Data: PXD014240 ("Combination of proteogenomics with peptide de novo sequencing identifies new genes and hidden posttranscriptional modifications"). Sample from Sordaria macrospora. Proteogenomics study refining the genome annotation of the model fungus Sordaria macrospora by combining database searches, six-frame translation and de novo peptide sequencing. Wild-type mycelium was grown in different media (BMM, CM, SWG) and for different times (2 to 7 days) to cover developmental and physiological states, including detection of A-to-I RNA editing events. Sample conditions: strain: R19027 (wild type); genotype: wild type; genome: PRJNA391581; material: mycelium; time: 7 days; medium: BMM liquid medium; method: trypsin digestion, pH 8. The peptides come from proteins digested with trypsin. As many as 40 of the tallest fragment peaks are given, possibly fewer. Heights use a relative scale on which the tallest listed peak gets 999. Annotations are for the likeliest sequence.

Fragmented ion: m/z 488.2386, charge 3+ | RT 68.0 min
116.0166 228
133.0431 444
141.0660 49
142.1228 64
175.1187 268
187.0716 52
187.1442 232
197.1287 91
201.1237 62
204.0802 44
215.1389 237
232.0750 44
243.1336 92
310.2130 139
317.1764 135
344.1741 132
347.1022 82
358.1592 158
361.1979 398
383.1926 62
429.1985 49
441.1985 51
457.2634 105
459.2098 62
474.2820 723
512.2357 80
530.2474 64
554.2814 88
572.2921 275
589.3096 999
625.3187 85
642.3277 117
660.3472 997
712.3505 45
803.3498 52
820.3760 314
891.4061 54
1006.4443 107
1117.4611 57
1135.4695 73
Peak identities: 175.12: y1, 361.20: y2, 474.28: y3, 589.31: y4, 660.35: y5, 820.38: y6, 891.41: y7, 1006.44: y8, 215.14: b2, 457.26: b4, 572.29: b5, 344.17: y2-NH3, 1117.46: y9-H2O, 197.13: b2-H2O, 310.21: b3-H2O, 554.28: b5-H2O, 625.32: b6-H2O, 187.14: a2, 187.07: int DA, 204.08: int AC(cam)-CO, 232.08: int AC(cam), 243.13: int LE, 347.10: int DAC(cam), 358.16: int LED, 429.20: int LEDA, 459.21: int TLED, 133.04: Imm-C(cam)
Rank 1: LTLEDAC(cam)ADLWR
Confidence in the match: very strong
Modified residues: carbamidomethylation on C7 | Monoisotopic mass: 1461.6922 Da | Intensity explained: 85% | Cleavages seen: 9 of 11 | Taxon: Sordaria macrospora | Measured neutral mass: 1461.694 Da | Residues the ladder does not order: L1-T2, L3-E4